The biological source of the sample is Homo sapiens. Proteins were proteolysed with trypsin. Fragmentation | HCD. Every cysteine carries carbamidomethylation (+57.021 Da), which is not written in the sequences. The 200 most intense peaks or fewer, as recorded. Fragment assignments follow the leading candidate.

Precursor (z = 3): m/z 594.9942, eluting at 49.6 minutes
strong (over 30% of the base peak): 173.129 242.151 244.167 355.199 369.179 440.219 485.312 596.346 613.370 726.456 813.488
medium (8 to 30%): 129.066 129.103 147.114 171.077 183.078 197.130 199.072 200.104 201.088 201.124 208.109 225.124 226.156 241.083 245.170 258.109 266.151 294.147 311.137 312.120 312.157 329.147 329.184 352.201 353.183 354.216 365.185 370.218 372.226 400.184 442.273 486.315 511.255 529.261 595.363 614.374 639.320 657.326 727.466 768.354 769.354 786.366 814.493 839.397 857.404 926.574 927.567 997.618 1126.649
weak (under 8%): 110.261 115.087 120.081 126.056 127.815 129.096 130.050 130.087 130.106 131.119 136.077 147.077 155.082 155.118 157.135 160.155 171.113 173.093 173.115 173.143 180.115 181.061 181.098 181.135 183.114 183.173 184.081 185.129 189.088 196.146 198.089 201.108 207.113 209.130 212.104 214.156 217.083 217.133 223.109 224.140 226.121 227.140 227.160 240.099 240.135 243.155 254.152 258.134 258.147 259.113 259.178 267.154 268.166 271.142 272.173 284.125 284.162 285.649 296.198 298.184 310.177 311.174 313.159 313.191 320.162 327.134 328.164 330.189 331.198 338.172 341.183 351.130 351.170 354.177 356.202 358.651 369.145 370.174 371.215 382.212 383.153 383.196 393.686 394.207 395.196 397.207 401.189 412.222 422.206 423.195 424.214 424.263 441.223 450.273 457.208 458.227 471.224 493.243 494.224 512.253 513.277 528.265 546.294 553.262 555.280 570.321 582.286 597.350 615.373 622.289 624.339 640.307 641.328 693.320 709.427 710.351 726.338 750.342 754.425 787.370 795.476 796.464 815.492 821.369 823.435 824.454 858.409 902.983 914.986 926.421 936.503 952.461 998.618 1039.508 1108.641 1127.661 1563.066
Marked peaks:
internal GA: 129.066
y1-H2O: 129.103
y1-NH3: 130.087
y1-H2O isotope: 130.106
y1: 147.114
internal AL-CO: 157.135
internal LG: 171.113
internal EA-CO: 173.093
internal SL-CO: 173.129
internal EA-H2O: 183.078
internal SL-H2O: 183.114
internal EA-H2O isotope: 184.081
internal AL: 185.129
a2: 189.088
b2-H2O: 199.072
internal AQ: 200.104
internal EA: 201.088
internal AQ isotope: 201.108
internal SL: 201.124
internal IQ-CO: 214.156
b2: 217.083
internal QP: 226.121
y2-H2O: 226.156
y2-NH3: 227.140
y2-H2O isotope: 227.160
internal QE-H2O: 240.099
internal SLG-H2O: 240.135
internal IQ: 242.151
internal IQ isotope: 243.155
y2: 244.167
y2 isotope: 245.170
internal QE: 258.109
internal SLG: 258.147
internal QE isotope: 259.113
internal AAQ: 271.142
internal AQE-H2O: 311.137
internal SIQ-H2O: 311.174
b3-H2O: 312.157
b3-H2O isotope: 313.159
internal LGAA: 313.191
internal GAAQ: 328.164
internal AQE: 329.147
internal SIQ: 329.184
internal SIQ isotope: 330.189
y3-H2O: 354.216
y3-NH3: 355.199
y3-NH3 isotope: 356.202
b4-H2O: 369.179
y3: 372.226
internal AAQE: 400.184
internal AAQE isotope: 401.189
b5-H2O: 440.219
b5-H2O isotope: 441.223
b5: 458.227
y4: 485.312
y4 isotope: 486.315
b6-H2O: 511.255
b6: 529.261
y5: 613.370
y5 isotope: 614.374
y5 2nd isotope: 615.373
b7-H2O: 639.320
b7: 657.326
y6-NH3: 709.427
y6: 726.456
b8-H2O: 768.354
b8-H2O isotope: 769.354
b8: 786.366
b8 isotope: 787.370
y7-H2O: 795.476
y7-NH3: 796.464
y7: 813.488
y7 isotope: 814.493
y7 2nd isotope: 815.492
b9-H2O: 839.397
b9: 857.404
b9 isotope: 858.409
y8: 926.574
y9: 997.618
y9 isotope: 998.618
b11-H2O: 1039.508
y10-H2O: 1108.641
y10: 1126.649
y10 isotope: 1127.661
ID: ESLGAAQEALSIQLQPK
Confidence: confident, 99%
Modified residues: none
Error: +4.7 ppm
Cleavages seen: 13 of 16
Protein: Zinc finger protein 232 (ZNF232, Q9UNY5)
Position in protein: 184-200
Species: Homo sapiens
Observed mass: 1781.961 Da